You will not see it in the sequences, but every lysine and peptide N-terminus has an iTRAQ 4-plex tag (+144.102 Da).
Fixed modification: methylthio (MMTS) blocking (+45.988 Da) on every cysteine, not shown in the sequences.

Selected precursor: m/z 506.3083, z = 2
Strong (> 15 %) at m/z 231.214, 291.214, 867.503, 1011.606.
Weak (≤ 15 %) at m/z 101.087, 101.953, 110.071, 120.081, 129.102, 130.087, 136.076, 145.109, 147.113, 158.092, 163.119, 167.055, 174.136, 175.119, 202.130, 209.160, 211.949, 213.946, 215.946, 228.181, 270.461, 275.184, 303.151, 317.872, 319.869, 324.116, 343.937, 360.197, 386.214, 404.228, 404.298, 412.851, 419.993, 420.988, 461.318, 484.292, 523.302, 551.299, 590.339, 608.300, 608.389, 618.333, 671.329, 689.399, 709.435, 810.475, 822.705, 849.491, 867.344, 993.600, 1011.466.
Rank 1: GTTFGLK
Match probability: 0.99
Explained intensity: 50%
Bond coverage: 6 of 6
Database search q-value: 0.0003
Order not fixed by the main ion series: none
Fragment ions:
immonium F 120.081
cleaved tag 145.109
a1 174.136
b1 202.130
a2 275.184
y1 291.214
b3-H2O 386.214
b3 404.228
y2 404.298
y3 461.318
a4 523.302
b4 551.299
y4 608.389
y5 709.435
y6 810.475
p 1011.606

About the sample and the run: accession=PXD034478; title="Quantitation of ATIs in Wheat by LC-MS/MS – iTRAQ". The study covers Triticum aestivum and Triticum turgidum subsp. durum. The sample: material: wholemeal flour (grain); extract: total extractable protein (50% 1-propanol, Tris-HCl, DTT), tryptic peptides; itraq mix: control cultivar (114, 116) and ATI-silenced line (115, 117). Protein cleavage by trypsin. Instrument = Q Exactive HF.